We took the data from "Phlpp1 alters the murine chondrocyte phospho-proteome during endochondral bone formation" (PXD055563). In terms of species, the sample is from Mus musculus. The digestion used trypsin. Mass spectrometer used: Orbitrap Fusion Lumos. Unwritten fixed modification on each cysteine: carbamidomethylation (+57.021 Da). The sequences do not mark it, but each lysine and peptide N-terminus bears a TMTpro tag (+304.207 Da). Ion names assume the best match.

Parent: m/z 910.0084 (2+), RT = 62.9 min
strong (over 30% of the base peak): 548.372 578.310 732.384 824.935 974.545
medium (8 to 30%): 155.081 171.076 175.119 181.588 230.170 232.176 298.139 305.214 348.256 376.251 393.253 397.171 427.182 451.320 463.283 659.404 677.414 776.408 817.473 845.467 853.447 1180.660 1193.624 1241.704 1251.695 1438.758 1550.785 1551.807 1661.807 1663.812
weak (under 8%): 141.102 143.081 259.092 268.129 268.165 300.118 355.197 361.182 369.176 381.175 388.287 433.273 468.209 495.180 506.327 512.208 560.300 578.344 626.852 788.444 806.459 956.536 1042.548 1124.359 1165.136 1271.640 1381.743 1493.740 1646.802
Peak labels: y1 +K at 451.320; y2 +P at 548.372; y3 +E at 677.414; y4 +E at 806.459; y6 +PA at 974.545; y9 +PGL at 1241.704; b1 +A at 376.251; b2 +S at 463.283; b3 +D at 578.310; b5 +PG at 732.384; b6 +L at 845.467; b10 at 1271.640; y3-H2O at 659.404; y4-H2O at 788.444; y6-H2O at 956.536; b3-H2O at 560.300; a1 at 348.256; a6 at 817.473; internal PG at 155.081; internal EE at 259.092; internal PGL at 268.165; internal PAE at 298.139; internal SDP at 300.118; internal PAEE at 427.182; cleaved tag at 305.214
Plausible peptides:
1. ASDPGLPAEEPK (99%)
PTMs: only the fixed ones
Chemical formula: C68[13C]14H133N15[15N]4O26
Error: +0.1 ppm
Source protein: Multifunctional protein CAD (Cad, B2RQC6)
Position in protein: 1858-1869